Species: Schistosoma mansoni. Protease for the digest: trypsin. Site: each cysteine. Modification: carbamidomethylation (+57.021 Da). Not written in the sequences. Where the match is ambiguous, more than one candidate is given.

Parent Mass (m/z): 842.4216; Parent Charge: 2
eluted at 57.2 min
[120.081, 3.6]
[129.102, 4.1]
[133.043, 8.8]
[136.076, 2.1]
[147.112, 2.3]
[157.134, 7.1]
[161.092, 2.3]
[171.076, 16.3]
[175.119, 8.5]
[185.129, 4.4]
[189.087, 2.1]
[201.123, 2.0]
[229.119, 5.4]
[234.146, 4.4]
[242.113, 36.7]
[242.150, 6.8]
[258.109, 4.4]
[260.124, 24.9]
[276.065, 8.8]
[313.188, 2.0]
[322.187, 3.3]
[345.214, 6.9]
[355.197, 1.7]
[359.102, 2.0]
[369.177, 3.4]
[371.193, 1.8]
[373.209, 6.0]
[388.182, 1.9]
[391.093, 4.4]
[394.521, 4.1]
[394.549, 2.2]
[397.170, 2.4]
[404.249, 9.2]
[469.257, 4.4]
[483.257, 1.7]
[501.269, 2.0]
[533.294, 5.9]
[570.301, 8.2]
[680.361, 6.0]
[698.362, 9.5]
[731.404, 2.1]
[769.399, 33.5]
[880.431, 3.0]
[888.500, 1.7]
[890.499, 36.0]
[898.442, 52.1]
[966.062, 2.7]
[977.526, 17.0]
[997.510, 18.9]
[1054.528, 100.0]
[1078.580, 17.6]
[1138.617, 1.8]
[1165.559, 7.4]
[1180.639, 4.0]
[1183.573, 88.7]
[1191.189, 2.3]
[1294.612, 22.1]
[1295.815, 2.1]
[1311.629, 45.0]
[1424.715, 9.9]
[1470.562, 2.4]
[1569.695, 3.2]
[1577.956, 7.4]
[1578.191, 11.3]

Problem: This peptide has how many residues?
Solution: A total of 15 residues.

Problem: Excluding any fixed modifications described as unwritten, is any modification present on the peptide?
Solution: No modifications to list.

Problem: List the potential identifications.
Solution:
- TSALQEGVEAQTFFR (high, 99%)

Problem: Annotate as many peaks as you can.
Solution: 175.119 [y1 +R] | 322.187 [y2 +F] | 469.257 [y3 +F] | 570.301 [y4 +T] | 698.362 [y5 +Q] | 769.399 [y6 +A] | 898.442 [y7 +E] | 997.510 [y8 +V] | 1054.528 [y9 +G] | 1183.573 [y10 +E] | 1311.629 [y11 +Q] | 1424.715 [y12 +L] | 189.087 [b2 +TS] | 260.124 [b3 +A] | 373.209 [b4 +L] | 501.269 [b5 +Q] | 880.431 [y7-H2O] | 1165.559 [y10-H2O] | 1294.612 [y11-NH3] | 171.076 [b2-H2O] | 242.113 [b3-H2O] | 355.197 [b4-H2O] | 483.257 [b5-H2O] | 161.092 [a2] | 345.214 [a4] | 157.134 [AL-CO internal] | 185.129 [AL internal] | 242.150 [LQ internal] | 258.109 [QE internal] | 313.188 [ALQ internal] | 371.193 [LQE internal] | 120.081 [F immonium]
Looks chimeric with: IDCDTTSPLFEGLSK (2+), giving 147.112 [y1] | 229.119 [b2] | 234.146 [y2] | 404.249 [y4] | 533.294 [y5] | 680.361 [y6] | 890.499 [y8] | 977.526 [y9] | 1078.580 [y10]